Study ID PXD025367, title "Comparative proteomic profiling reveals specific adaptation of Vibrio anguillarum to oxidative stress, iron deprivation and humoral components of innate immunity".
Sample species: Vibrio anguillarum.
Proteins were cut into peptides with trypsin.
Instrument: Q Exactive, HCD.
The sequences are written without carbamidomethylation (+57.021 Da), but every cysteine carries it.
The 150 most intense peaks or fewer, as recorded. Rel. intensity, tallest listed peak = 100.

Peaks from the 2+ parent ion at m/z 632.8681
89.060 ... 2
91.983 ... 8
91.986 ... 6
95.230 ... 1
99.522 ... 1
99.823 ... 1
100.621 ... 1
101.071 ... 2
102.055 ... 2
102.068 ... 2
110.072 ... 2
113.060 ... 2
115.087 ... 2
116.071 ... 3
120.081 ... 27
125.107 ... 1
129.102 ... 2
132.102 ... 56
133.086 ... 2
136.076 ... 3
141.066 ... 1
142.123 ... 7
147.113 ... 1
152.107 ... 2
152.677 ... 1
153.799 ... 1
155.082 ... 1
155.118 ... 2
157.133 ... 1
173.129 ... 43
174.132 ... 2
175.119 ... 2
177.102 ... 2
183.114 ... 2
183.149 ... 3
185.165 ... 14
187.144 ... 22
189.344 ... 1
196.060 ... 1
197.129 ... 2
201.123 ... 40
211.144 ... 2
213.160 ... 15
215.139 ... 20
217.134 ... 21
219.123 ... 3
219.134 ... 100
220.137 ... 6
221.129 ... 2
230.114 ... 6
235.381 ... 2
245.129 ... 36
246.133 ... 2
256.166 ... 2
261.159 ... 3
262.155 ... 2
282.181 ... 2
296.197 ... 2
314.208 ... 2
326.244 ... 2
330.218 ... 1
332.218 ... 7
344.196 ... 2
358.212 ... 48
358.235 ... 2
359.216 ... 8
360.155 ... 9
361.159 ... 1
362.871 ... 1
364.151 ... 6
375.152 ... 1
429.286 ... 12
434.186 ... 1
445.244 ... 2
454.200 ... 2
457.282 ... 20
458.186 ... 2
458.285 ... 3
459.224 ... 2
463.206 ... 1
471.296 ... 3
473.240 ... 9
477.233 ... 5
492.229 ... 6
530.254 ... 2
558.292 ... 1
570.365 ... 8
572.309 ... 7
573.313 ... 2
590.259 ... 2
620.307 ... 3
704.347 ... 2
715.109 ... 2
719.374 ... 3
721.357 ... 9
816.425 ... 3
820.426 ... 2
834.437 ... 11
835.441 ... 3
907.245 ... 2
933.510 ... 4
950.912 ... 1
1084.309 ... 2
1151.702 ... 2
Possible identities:
* LTFDPFLVISL: high
Mass error: +8.0 ppm
Identified fragments: 120.081 -> immonium F, 132.102 -> y1, 185.165 -> internal LV-CO, 187.144 -> a2, 197.129 -> b2-H2O, 201.123 -> y2-H2O, 213.160 -> internal LV, 215.139 -> b2, 217.134 -> internal PF-CO, 219.134 -> y2, 220.137 -> y2 iso1, 245.129 -> internal PF, 246.133 -> internal PF iso1, 261.159 -> internal FL, 314.208 -> y3-H2O, 326.244 -> internal LVI, 332.218 -> y3, 344.196 -> b3-H2O, 358.212 -> internal PFL, 359.216 -> internal PFL iso1, 360.155 -> internal FDP, 361.159 -> internal FDP iso1, 364.151 -> internal TFD, 457.282 -> internal PFLV, 458.285 -> internal PFLV iso1, 459.224 -> b4-H2O, 473.240 -> internal DPFL, 477.233 -> b4, 570.365 -> internal PFLVI, 721.357 -> b6, 816.425 -> b7-H2O, 834.437 -> b7, 835.441 -> b7 iso1, 933.510 -> b8